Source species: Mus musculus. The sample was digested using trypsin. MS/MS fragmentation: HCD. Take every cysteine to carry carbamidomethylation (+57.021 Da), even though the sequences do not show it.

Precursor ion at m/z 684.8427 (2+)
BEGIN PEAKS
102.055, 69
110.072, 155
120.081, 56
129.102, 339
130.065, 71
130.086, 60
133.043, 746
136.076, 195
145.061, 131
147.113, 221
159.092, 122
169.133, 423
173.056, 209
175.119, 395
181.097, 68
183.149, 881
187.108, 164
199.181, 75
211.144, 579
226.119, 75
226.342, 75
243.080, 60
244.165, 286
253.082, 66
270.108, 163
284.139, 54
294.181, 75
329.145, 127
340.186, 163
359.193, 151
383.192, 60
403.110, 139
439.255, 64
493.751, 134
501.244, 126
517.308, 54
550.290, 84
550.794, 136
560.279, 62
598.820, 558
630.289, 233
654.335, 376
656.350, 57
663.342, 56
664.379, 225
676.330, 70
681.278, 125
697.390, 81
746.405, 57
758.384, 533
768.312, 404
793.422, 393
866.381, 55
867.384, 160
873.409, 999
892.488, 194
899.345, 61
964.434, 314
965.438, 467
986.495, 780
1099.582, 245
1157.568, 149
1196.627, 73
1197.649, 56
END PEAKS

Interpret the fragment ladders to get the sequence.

The uncharged mass of the precursor at m/z 684.8427 (2+) is 1367.671 Da.

y series, read from the C-terminus, starting from water plus a proton (19.018):
y1 175.119: +156.101 = R
y3 501.244: +326.125 = a gap consistent with Y + Y
y4 630.289: +129.045 = E
y5 758.384: +128.095 = K
y6 873.409: +115.025 = D
y7 986.495: +113.086 = L/I
y8 1099.582: +113.087 = L/I
y9 1196.627: +97.045 = P
Gap between the last y ion and the whole peptide (MH+): 172.05 = maybe D + G; order not shown

In the b series, reading runs from the N-terminus and begins at a proton (1.007):
b? 173.056: +172.049 = maybe D + G; order not shown
b? 270.108: +97.052 = P
b? 383.192: +113.084 = L/I

That gives [172.049 Da]PLLDKE[326.125 Da]R; these steps do not settle the rest. Read L as L or I.

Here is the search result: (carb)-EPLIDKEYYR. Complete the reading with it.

- (carb)-E: calculated 172.048, observed 172.049
- YY: calculated 326.127, observed 326.125
Whole peptide: calculated 1367.672 Da, measured 1367.671.

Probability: 90%
Assigned peaks: 873.409 y_6, 986.495 y_7, 598.820 y_9^2, 758.384 y_5, 175.119 y_1, 1099.582 y_8, 630.289 y_4, 173.056 b_1, 136.076 imm(Y), 270.108 b_2, 493.751 y_7^2, 145.061 a_1, 501.244 y_3, 550.290 y_8^2, 1196.627 y_9, 676.330 prec-NH3^2, 102.055 imm(E), 439.255 internal-PLID, 383.192 b_3